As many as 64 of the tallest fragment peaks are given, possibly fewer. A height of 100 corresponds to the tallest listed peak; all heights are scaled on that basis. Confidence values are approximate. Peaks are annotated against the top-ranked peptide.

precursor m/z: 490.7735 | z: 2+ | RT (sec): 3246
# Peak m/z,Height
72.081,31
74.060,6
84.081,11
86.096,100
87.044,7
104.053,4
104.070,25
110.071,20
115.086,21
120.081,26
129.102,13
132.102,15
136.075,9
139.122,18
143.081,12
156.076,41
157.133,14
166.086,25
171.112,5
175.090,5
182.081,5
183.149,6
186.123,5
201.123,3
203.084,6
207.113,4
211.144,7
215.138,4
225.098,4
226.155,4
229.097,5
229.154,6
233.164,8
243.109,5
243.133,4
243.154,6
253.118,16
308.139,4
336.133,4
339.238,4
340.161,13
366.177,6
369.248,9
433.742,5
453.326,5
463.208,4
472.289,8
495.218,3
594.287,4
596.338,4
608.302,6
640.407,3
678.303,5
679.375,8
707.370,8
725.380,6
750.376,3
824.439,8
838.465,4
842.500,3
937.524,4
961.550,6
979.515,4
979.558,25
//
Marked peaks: {"y1": 132.102, "y5": 596.338, "y6": 725.380, "y7": 838.465, "b2": 143.081, "b7": 750.376, "y6-H2O": 707.370, "a2": 115.086, "internal EVH": 366.177, "internal EVHE": 495.218, "imm(V)": 72.081, "imm(L/I)": 86.096, "imm(H)": 110.071}
Plausible peptides:
* AAIEVHEVL [0.70]
* AALEVIEVH [0.25]
Observed mass: 979.532 Da

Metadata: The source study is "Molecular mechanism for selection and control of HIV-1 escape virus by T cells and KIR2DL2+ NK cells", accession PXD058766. Species in the dataset: Homo sapiens and Human immunodeficiency virus 1. Sample conditions: strain: CD4.221-C*12:02; material: B lymphoblastoid cells; treatment: HIV-1 NL4-3 infection; genotype: virus wild type; time: 3 days post infection; extract: HLA class I peptides (W6/32 immunoprecipitation); fraction: odd fraction pool. Protease treatment was omitted before the peptides were measured. Instrument of acquisition: Q Exactive HF.